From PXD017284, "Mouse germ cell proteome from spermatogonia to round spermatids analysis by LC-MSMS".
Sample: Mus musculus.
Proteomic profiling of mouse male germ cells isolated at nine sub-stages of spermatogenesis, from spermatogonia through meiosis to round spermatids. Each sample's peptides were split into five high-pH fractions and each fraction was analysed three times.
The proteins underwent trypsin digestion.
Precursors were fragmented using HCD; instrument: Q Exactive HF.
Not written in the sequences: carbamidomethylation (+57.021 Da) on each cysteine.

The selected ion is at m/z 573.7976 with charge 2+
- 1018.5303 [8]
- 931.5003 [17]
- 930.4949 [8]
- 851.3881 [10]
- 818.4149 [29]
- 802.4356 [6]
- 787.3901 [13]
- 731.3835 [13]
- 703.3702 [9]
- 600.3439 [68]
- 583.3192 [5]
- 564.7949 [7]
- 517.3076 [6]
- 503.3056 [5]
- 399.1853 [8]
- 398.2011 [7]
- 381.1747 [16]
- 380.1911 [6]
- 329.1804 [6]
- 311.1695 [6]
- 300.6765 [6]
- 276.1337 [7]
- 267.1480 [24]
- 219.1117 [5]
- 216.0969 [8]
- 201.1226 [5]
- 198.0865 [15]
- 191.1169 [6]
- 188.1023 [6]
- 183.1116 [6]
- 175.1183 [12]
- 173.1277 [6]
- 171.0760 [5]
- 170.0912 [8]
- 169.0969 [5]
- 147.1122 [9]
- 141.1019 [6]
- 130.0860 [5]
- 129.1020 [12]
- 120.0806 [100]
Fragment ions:
  141.1019 int PA-CO
  169.0969 int PA
  173.1277 int SL-CO
  175.1183 y1
  183.1116 int SL-H2O
  188.1023 a2
  198.0865 b2-H2O
  201.1226 int SL
  216.0969 b2
  300.6765 y6²⁺
  311.1695 b3-H2O
  329.1804 b3
  398.2011 b4-H2O
  399.1853 b4-NH3
  564.7949 precursor-H2O²⁺
  583.3192 y6-NH3
  600.3439 y6
  731.3835 y7
  818.4149 y8
  931.5003 y9
  1018.5303 y10
Putative peptide: QSLSMPASLGR [very high]
Modifications: none
Formula: C47H83N15O16S
Calculated mass: 1145.5863 Da